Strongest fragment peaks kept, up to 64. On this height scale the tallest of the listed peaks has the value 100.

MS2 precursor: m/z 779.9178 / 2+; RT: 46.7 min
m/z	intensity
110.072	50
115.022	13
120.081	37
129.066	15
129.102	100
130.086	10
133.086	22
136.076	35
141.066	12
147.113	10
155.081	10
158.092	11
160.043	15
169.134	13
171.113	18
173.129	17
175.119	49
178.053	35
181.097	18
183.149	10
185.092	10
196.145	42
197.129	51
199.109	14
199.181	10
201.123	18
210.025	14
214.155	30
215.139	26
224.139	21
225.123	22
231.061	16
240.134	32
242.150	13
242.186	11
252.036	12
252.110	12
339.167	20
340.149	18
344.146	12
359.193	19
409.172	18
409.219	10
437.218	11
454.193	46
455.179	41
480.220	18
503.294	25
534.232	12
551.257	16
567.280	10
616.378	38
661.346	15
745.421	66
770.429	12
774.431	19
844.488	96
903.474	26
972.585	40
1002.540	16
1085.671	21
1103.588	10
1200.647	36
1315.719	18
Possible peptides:
1. GSITPTVELNGLAMR (prob. 0.99)
PTMs: none
Formula: C66H115N19O22S
Backbone bonds with an ion: 7 of 14
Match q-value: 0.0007
Order not fixed by the main ion series: G1-T4, N10-M14
Interpreted peaks:
| m/z | ion |
|---|---|
| 158.092 | y1-NH3 |
| 175.119 | y1 |
| 240.134 | b3-H2O |
| 359.193 | b4 |
| 661.346 | y6 |
| 774.431 | y7 |
| 903.474 | y8 |
| 1002.540 | y9 |
| 1103.588 | y10 |
| 1200.647 | y11 |

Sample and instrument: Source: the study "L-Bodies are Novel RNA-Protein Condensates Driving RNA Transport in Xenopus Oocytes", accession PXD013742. The biological material was derived from Xenopus laevis. Sample conditions: material: oocyte lysate, cross-linked, size-exclusion void-volume fractions; time: stage II oocyte. Digested with trypsin. Mass spectrometer used: Q Exactive.